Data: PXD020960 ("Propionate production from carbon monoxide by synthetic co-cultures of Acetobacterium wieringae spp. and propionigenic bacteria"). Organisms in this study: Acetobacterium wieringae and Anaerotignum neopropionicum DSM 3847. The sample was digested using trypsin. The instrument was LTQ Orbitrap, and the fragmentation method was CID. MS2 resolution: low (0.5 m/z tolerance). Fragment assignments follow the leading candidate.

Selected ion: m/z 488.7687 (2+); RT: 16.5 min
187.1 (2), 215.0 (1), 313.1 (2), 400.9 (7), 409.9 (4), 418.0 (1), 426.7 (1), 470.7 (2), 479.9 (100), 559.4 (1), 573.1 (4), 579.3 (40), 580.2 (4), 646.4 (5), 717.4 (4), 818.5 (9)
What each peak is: {"precursor-H2O++": 479.9, "y8+": 818.5, "y8-H2O++": 400.9, "y6+": 646.4, "y8++": 409.9, "y7+": 717.4, "b4-H2O+": 313.1}
First choice: SATASIEVAK, probability 0.90
Modified residues: none; Theoretical neutral mass: 975.5237 Da; Mass error: -0.8 ppm; Bond coverage: 3 of 9; Precursor neutral mass: 975.523 Da; Cleavage: one end was not made by the enzyme; Residues whose order the peaks leave open: S1-A2, S5-K10